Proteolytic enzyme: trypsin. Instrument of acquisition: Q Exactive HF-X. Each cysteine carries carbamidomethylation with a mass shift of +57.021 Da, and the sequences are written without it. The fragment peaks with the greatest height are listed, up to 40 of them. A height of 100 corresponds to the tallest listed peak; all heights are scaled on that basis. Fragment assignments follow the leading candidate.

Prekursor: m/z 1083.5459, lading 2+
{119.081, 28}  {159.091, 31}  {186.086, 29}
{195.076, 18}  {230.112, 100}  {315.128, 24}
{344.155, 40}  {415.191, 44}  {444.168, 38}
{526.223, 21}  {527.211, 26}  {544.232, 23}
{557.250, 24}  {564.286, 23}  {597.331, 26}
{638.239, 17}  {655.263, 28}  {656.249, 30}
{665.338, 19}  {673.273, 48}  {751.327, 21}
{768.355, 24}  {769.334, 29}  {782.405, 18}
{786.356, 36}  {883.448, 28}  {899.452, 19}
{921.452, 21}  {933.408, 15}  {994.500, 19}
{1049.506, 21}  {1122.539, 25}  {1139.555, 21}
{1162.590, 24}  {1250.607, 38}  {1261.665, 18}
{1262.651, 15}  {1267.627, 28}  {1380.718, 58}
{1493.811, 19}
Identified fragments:
y6	597.331
y9	782.405
y10	883.448
y13	1267.627
y14	1380.718
y15	1493.811
b2	230.112
b3	344.155
b4	415.191
b5	544.232
b6	673.273
b7	786.356
b8	899.452
y11-17	994.500
y12-17	1122.539
y13-17	1250.607
b5-18	526.223
b5-17	527.211
b6-18	655.263
b6-17	656.249
b7-18	768.355
b7-17	769.334
int. NA	186.086
int. NAE	315.128
int. NAEE	444.168
Putative peptide: TQNAEEIIQQQTGGAHAAVVT (near certain, 99%)
PTMs: none; Chemical formula: C90H148N28O34; Theoretical neutral mass: 2165.0713 Da; Precursor neutral mass: 2165.077 Da; Termini: one end was not made by the enzyme